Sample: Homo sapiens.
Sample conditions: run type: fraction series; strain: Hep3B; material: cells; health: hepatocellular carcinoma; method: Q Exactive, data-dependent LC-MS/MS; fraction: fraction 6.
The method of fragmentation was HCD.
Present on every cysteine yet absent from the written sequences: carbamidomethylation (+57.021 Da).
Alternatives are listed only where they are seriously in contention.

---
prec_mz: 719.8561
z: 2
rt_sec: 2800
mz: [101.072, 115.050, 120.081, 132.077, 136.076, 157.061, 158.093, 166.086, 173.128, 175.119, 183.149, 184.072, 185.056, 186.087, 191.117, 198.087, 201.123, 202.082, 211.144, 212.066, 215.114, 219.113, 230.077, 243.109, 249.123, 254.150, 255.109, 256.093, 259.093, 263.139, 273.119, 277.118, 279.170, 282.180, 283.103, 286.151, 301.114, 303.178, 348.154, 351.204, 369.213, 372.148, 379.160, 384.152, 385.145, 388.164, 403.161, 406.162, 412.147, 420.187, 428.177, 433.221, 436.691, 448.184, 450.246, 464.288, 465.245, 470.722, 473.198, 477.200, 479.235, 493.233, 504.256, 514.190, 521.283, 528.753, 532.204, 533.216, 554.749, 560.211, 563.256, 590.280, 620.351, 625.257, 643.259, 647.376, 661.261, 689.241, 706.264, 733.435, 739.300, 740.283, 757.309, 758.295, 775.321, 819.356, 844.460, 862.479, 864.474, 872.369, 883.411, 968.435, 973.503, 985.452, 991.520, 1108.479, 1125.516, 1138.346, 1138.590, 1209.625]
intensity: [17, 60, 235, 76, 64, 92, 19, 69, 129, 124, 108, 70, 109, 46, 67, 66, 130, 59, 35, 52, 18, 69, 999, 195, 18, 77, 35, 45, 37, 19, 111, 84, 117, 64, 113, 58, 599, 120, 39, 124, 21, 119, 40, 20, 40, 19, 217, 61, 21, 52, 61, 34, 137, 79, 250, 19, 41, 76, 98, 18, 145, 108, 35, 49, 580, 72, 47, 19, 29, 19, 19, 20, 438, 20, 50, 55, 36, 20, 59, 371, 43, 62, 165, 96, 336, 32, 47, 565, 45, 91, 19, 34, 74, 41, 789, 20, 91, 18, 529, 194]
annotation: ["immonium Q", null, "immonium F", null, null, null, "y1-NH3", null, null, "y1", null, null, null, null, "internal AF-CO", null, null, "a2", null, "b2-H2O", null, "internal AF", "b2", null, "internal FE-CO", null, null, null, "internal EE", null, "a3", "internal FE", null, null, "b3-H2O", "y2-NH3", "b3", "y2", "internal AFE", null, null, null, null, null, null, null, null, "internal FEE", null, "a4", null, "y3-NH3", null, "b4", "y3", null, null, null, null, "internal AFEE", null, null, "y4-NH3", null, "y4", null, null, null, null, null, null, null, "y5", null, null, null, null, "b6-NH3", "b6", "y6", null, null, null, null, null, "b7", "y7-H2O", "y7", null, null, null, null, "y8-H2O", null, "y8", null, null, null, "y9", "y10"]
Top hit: NN(+0.98)AFEELVAFQR (moderate, 65%); alternatively N(+0.98)NAFEELVAFQR (very weak, 25%)
From protein: DNA replication licensing factor MCM3 (MCM3, P25205) | Position in protein: 67-78